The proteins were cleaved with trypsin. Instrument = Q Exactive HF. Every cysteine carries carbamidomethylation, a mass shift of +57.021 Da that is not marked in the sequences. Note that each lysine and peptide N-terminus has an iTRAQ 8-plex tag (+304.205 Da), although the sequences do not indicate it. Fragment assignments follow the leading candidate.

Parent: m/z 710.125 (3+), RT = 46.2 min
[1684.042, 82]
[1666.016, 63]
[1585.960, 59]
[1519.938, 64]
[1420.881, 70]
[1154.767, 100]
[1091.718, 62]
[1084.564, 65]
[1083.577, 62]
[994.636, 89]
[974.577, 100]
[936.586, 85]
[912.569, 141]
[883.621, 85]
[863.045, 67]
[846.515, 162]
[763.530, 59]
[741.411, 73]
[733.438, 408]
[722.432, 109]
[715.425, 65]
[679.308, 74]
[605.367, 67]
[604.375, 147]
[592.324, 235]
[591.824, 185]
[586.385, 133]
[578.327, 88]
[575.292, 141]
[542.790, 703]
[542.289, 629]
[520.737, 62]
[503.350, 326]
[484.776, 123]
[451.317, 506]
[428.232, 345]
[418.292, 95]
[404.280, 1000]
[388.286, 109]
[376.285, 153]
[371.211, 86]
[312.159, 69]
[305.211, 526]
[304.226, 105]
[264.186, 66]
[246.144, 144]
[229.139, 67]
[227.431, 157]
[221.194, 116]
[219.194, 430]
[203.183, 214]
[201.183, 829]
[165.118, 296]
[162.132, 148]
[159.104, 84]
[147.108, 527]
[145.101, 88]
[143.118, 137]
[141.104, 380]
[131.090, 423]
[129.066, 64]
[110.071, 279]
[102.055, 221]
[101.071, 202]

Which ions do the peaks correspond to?
451.32 → y1
883.62 → y2
1154.77 → y5
863.05 → y10++
404.28 → b1
503.35 → b2
733.44 → b4
846.52 → b5
974.58 → b6
586.39 → b3-H2O
715.43 → b4-H2O
376.29 → a1
101.07 → immonium Q
102.06 → immonium E
305.21 → whole tag

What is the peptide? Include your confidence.
VVTELQSALKK
Probability: 90%
Alternatives: nothing close

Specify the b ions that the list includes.
b1, b2, b4, b5 and b6.